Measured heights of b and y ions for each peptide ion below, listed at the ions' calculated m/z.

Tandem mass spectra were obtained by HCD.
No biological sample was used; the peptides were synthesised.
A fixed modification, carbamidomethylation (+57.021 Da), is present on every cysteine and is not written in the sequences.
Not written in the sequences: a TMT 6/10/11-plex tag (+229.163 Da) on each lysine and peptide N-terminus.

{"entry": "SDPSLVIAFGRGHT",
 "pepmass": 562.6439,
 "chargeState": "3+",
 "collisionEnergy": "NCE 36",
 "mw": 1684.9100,
 "masses": [120.066,257.124,314.146,317.202,337.672,373.191,429.733,432.229,470.247,479.267,527.268,529.282,616.314,674.337,686.893,715.404,729.398,745.374,783.933,828.466,858.458,941.551,957.526,1012.588,1070.611],
 "heights": [3.0,3.0,2.0,2.0,5.0,7.0,8.0,41.0,2.0,1.0,21.0,4.0,54.0,42.0,1.0,3.0,100.0,74.0,2.0,52.0,44.0,3.0,9.0,2.0,1.0],
 "assignment": ["y1","y2","y3","b1","y6++","y7++","y8++","b2","y4","y9++","y5","b3","b4","y6","b11++","b12++","b5","y7","b13++","b6","y8","b7","y9","b8","y10"]}

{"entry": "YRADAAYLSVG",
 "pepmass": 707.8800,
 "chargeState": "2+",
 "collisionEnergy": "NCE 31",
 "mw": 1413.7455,
 "masses": [175.108,262.140,375.224,403.722,439.240,520.772,549.335,577.314,620.830,670.364,735.399,806.436,877.473,1040.536,1153.620,1240.652],
 "heights": [18.0,8.0,2.0,4.0,12.0,58.0,1.0,66.0,100.0,19.0,7.0,2.0,7.0,14.0,9.0,8.0],
 "assignment": ["y2","y3","y4","b5++","b6++","b7++","b2","b8++","b9++","b10++","b4","b5","b6","b7","b8","b9"]}

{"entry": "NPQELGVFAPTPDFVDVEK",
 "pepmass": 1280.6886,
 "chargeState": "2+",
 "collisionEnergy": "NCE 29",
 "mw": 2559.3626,
 "masses": [344.213,376.276,505.318,569.324,604.387,698.367,719.414,811.451,868.473,965.551,967.541,1109.086,1114.609,1177.630,1185.646,1375.731,1383.747,1446.768,1593.836,1595.827,1749.926,1863.010],
 "heights": [57.1,35.7,21.4,14.3,50.0,42.8,21.4,50.0,35.7,28.6,71.4,14.3,57.1,35.7,85.7,100.0,14.3,42.8,42.8,14.3,21.4,7.1],
 "assignment": ["b1","y1","y2","b3","y3","b4","y4","b5","b6","y6","b7","y18++","b8","y8","b9","y10","b11","y11","y12","b13","y14","y15"]}

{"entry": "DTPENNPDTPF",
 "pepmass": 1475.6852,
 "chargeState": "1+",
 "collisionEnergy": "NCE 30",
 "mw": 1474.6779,
 "masses": [263.139,345.197,446.245,576.266,672.340,786.383,900.426,997.479,1030.448,1112.506,1131.495,1213.553,1310.606],
 "heights": [5.0,18.0,29.0,6.0,20.0,31.0,100.0,9.0,17.0,91.0,7.0,61.0,3.0],
 "assignment": ["y2","b1","b2","y5","b4","b5","b6","b7","y9","b8","y10","b9","b10"]}

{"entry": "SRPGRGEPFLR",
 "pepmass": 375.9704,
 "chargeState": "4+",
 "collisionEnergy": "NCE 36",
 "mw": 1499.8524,
 "masses": [175.119,237.155,261.831,266.666,280.838,288.203,314.192,317.202,323.852,356.203,405.226,420.754,435.271,442.921,466.259,485.275,514.785,532.324,533.801,607.336,627.378,718.388],
 "heights": [100.0,16.0,12.0,11.0,5.0,57.0,10.0,12.0,30.0,30.0,7.0,7.0,62.0,6.0,6.0,6.0,40.0,90.0,9.0,7.0,5.0,10.0],
 "assignment": ["y1","b2++","b5+++","y4++","b6+++","y2","b4++","b1","b7+++","b8+++","b9+++","b6++","y3","b10+++","y8++","b7++","y9++","y4","b8++","b9++","b4","y6"]}

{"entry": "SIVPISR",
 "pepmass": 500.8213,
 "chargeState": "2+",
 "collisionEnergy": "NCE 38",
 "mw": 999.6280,
 "masses": [175.119,262.151,317.202,430.286,472.288,529.355,571.356,626.407,684.440,739.492,826.524],
 "heights": [41.2,4.4,16.2,38.2,20.6,100.0,8.8,5.9,8.8,14.7,10.3],
 "assignment": ["y1","y2","b1","b2","y4","b3","y5","b4","y6","b5","b6"]}

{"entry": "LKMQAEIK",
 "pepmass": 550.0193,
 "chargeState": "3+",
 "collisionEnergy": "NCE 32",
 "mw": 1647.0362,
 "masses": [376.276,480.309,489.360,515.828,580.349,618.402,653.402,689.440],
 "heights": [33.3,100.0,33.3,33.3,100.0,33.3,33.3,66.7],
 "assignment": ["y1","b4++","y2","b5++","b6++","y3","y7++","y4"]}

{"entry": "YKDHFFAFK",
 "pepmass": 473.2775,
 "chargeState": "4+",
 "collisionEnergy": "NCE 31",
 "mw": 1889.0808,
 "masses": [262.176,334.864,376.276,383.887,432.910,433.263,456.589,501.792,523.344,575.326,594.381,648.861,684.379,741.450],
 "heights": [3.0,17.0,21.0,14.0,6.0,47.0,4.0,100.0,33.0,22.0,37.0,5.0,4.0,15.0],
 "assignment": ["y2++","b4+++","y1","b5+++","b6+++","b3++","b7+++","b4++","y2","b5++","y3","b6++","b7++","y4"]}

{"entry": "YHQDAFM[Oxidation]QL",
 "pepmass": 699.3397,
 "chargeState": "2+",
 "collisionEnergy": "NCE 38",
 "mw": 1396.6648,
 "masses": [132.102,260.160,387.193,393.234,407.196,422.711,496.245,530.292,569.763,633.792,658.351,773.378,844.415,991.484,1138.519],
 "heights": [3.0,5.0,99.0,14.0,5.0,100.0,24.0,24.0,10.0,1.0,10.0,43.0,29.0,17.0,2.0],
 "assignment": ["y1","y2","b4++","b1","y3","b5++","b6++","b2","b7++","b8++","b3","b4","b5","b6","b7"]}

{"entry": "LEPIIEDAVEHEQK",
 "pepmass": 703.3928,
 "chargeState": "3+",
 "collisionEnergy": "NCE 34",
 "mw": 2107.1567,
 "masses": [343.254,376.276,385.722,450.243,472.297,499.777,504.334,535.296,569.350,592.809,633.377,657.330,682.434,713.872,738.401,770.436,795.518,802.922,818.941,866.951,883.462,899.478,924.560,998.547,1039.587,1069.584,1110.624,1184.611,1209.693,1313.653,1338.735],
 "heights": [14.0,39.0,100.0,30.0,47.0,14.0,67.0,42.0,5.0,12.0,76.0,4.0,64.0,6.0,24.0,48.0,28.0,21.0,19.0,7.0,4.0,28.0,8.0,5.0,23.0,3.0,21.0,3.0,11.0,2.0,16.0],
 "assignment": ["b1","y1","y4++","y5++","b2","y6++","y2","y7++","b3","y8++","y3","y9++","b4","y10++","b11++","y4","b5","b12++","y12++","b13++","y13++","y5","b6","y6","b7","y7","b8","y8","b9","y9","b10"]}

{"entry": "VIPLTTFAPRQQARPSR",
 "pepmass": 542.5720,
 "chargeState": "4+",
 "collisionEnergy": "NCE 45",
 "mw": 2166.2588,
 "masses": [175.119,329.239,359.204,421.733,442.323,539.375,548.310,575.988,583.829,586.342,652.460,657.363,707.887,753.507,758.411,814.953,842.459,863.479],
 "heights": [15.0,50.0,12.0,1.0,100.0,3.0,2.0,2.0,1.0,1.0,10.0,2.0,2.0,3.0,4.0,2.0,3.0,3.0],
 "assignment": ["y1","b1","y3","y7++","b2","b3","y9++","y15+++","y10++","y5","b4","y11++","y12++","b5","y13++","y14++","y7","y15++"]}

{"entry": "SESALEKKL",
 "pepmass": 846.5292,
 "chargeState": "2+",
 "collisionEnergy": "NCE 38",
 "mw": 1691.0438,
 "masses": [317.202,446.245,489.360,533.277,604.314,623.910,717.398,780.982,975.660,1088.744,1203.698,1246.813,1375.856],
 "heights": [37.0,69.0,50.0,36.0,71.0,36.0,32.0,100.0,49.0,36.0,44.0,42.0,27.0],
 "assignment": ["b1","b2","y2","b3","b4","y7++","b5","b8++","y4","y5","b7","y7","y8"]}

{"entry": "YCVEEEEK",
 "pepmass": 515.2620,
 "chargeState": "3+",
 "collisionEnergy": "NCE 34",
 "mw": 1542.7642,
 "masses": [376.276,505.318,553.264,634.361,652.333,763.404,781.375,892.446],
 "heights": [39.0,47.0,100.0,44.0,27.0,39.0,12.0,8.0],
 "assignment": ["y1","y2","b2","y3","b3","y4","b4","y5"]}

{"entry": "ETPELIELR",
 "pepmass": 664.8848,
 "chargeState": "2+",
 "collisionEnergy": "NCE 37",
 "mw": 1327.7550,
 "masses": [175.119,288.203,359.213,417.246,435.258,460.260,530.330,557.313,643.414,686.356,772.456,799.440,869.509,912.524,970.557,1041.567,1154.651],
 "heights": [56.0,96.0,47.0,5.0,1.0,43.0,5.0,2.0,33.0,79.0,9.0,100.0,62.0,43.0,46.0,64.0,15.0],
 "assignment": ["y1","y2","b1","y3","y7++","b2","y4","b3","y5","b4","y6","b5","y7","b6","y8","b7","b8"]}